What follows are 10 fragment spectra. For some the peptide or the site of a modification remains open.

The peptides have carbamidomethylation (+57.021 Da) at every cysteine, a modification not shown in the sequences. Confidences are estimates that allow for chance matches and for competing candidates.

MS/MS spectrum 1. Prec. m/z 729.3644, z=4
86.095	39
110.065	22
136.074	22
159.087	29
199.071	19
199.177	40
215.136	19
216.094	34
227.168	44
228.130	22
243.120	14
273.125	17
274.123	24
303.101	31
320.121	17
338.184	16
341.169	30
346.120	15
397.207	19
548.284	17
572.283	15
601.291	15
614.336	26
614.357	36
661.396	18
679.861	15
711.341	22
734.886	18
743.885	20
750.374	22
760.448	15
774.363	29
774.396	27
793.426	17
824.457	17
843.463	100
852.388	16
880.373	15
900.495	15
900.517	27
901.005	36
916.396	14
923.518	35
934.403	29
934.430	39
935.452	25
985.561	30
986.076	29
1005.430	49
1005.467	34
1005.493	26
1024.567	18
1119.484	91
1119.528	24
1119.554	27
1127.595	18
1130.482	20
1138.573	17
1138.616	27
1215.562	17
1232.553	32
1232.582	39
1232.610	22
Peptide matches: unidentified

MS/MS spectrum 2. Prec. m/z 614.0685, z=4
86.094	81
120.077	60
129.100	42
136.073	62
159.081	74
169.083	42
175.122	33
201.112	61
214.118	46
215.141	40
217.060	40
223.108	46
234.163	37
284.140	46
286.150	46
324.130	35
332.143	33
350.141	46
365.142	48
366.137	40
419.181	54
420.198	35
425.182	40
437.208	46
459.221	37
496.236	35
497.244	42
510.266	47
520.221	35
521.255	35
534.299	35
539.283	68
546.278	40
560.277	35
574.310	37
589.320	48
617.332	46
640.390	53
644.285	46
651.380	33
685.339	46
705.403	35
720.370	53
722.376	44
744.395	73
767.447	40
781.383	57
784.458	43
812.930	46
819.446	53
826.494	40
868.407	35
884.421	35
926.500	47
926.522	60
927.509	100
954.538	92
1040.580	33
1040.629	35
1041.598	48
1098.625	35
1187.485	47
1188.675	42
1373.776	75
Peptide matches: not identified

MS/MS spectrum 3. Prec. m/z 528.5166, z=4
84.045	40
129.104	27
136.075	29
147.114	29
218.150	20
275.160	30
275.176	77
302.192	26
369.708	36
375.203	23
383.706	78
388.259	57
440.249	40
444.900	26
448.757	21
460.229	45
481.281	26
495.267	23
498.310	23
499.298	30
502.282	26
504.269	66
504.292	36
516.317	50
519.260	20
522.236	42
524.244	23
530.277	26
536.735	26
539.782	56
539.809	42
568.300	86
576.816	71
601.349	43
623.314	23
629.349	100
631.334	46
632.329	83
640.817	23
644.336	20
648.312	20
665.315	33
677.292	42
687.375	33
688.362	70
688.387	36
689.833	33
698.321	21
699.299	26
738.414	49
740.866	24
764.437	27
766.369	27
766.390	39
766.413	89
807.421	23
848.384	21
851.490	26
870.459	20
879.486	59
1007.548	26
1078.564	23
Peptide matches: no reliable match

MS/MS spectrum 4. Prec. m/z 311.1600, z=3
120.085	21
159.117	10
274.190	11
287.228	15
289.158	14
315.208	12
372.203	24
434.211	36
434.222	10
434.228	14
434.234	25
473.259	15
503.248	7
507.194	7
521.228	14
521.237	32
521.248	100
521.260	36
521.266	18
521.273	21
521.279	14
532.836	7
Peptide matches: unidentified

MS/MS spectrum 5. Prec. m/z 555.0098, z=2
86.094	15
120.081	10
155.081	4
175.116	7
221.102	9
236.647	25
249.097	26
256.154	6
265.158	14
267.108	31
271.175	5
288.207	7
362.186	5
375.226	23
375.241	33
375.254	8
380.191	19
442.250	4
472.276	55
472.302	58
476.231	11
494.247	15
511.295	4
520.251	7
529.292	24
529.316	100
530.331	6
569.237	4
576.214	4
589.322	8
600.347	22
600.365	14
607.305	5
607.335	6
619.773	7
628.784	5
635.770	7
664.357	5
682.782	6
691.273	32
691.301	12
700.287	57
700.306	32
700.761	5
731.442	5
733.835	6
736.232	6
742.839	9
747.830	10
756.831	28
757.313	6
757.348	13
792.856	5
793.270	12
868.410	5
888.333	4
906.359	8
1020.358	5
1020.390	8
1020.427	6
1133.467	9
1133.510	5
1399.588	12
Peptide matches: no confident match

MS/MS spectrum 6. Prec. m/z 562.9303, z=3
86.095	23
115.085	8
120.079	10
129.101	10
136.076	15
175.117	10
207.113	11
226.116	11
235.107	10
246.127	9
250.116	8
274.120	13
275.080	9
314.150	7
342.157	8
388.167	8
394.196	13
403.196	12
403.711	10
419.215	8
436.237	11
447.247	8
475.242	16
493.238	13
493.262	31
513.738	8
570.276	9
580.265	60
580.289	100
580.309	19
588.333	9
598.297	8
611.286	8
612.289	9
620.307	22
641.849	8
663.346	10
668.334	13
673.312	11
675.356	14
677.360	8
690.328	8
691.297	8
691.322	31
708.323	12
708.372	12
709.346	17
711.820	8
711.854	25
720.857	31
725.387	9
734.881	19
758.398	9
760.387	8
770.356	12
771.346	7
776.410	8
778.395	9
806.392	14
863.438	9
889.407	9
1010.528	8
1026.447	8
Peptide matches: unknown

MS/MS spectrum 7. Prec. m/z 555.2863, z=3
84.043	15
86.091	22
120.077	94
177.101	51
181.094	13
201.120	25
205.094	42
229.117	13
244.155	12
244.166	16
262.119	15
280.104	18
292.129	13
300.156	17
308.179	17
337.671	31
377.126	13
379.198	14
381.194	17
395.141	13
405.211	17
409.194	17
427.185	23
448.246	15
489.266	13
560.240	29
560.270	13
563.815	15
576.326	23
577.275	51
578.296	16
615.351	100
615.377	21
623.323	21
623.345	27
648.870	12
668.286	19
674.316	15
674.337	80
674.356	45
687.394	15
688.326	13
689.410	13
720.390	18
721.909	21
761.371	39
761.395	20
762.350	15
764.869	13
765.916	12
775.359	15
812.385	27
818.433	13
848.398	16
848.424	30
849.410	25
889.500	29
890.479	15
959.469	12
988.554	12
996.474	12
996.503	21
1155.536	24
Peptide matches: none found

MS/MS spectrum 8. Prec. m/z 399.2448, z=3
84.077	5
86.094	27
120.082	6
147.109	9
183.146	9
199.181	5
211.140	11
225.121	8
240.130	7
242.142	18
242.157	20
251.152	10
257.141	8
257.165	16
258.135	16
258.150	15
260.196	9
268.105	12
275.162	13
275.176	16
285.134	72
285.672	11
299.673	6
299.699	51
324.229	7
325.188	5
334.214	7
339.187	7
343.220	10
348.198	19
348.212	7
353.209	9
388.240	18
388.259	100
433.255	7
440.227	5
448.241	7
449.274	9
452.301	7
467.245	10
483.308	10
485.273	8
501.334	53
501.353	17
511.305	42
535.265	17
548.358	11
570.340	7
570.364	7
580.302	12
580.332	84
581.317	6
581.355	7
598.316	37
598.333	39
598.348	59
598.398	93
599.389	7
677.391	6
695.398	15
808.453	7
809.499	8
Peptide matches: {"FHLISPLIQK": 0.80}
Fragment annotation:
- y(2), 275.176
- y(3), 388.259
- y(4), 501.334
- y(5), 598.398
- y(5)++, 299.699
- y(6)++, 343.220
- b(2), 285.134
- b(4), 511.305
- b(5), 598.333
- b(5)++, 299.673
- b(6), 695.398
- b(6)++, 348.198
- y(5)-NH3, 581.355
- y(6)-H2O++, 334.214
- b(5)-H2O, 580.332
- b(6)-H2O++, 339.187
- a(2), 257.141
- a(4), 483.308
- a(5), 570.340
- int. HL, 251.152
- int. PLI, 324.229
- imm. L/I, 86.094
- imm. F, 120.082

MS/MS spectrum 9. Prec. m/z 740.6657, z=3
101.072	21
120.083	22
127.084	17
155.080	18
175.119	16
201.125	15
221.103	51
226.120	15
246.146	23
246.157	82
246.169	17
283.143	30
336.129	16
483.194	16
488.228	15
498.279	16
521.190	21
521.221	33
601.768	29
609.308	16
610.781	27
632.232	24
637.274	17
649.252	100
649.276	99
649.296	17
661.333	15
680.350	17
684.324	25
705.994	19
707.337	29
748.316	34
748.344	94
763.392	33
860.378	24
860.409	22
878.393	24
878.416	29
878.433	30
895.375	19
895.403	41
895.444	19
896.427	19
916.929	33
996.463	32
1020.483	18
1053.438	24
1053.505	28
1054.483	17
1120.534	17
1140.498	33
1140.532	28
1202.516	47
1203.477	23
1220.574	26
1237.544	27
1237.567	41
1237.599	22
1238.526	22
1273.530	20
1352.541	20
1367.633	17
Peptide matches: no peptide assigned

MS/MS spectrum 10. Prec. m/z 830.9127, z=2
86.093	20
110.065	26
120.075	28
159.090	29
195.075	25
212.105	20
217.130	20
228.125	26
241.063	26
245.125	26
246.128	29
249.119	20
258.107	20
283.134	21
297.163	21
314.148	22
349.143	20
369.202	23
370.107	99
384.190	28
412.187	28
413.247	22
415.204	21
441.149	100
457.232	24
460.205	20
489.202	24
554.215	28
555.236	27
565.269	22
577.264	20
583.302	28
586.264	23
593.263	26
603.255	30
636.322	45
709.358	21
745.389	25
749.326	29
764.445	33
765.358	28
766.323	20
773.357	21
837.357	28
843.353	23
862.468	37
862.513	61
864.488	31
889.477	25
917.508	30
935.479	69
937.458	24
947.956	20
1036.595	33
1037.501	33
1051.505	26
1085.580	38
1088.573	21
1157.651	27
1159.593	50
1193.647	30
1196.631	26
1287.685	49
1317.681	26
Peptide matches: unassigned

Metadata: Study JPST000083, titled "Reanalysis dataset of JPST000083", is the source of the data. Taxonomy: Homo sapiens. Deep proteome profiling of a human induced pluripotent stem cell line by single-shot LC-MS/MS on a two-meter monolithic silica C18 capillary column without prefractionation. there are no experimental groups. Protease for the digest: trypsin. For these measurements the instrument was TripleTOF 5600.